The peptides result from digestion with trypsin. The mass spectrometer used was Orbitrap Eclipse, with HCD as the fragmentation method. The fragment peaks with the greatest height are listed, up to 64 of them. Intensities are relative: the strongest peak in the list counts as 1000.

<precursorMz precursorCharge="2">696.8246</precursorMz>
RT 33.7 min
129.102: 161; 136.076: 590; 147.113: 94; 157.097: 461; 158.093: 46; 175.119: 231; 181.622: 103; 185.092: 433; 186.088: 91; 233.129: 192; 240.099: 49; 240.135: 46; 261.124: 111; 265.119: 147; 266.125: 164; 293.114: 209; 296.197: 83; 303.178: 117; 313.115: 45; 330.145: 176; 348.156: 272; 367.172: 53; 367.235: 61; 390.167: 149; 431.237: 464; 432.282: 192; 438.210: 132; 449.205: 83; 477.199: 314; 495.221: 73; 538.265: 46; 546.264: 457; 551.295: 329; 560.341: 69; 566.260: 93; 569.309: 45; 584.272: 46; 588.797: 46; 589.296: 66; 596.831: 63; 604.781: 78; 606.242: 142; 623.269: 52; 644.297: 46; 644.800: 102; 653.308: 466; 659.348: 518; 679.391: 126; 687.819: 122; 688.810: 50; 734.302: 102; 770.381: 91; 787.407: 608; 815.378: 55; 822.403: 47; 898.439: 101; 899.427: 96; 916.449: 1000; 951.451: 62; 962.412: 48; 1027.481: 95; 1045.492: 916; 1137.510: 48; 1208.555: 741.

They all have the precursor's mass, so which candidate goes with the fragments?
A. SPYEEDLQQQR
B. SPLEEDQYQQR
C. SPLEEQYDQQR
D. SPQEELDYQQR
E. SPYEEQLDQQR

Answer: E

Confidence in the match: confident
Identified fragments: 175.119 y1, 303.178 y2, 431.237 y3, 546.264 y4, 659.348 y5, 787.407 y6, 916.449 y7, 1045.492 y8, 1208.555 y9, 604.781 y9++, 653.308 y10++, 185.092 b2, 348.156 b3, 477.199 b4, 606.242 b5, 734.302 b6, 962.412 b8, 158.093 y1-NH3, 770.381 y6-NH3, 898.439 y7-H2O, 899.427 y7-NH3, 1027.481 y8-H2O, 644.297 y10-H2O++, 644.800 y10-NH3++, 330.145 b3-H2O, 157.097 a2, 449.205 a4, 687.819 precursor-H2O++, 233.129 internal PY-CO, 261.124 internal PY, 265.119 internal YE-CO, 293.114 internal YE, 390.167 internal PYE, 136.076 imm Y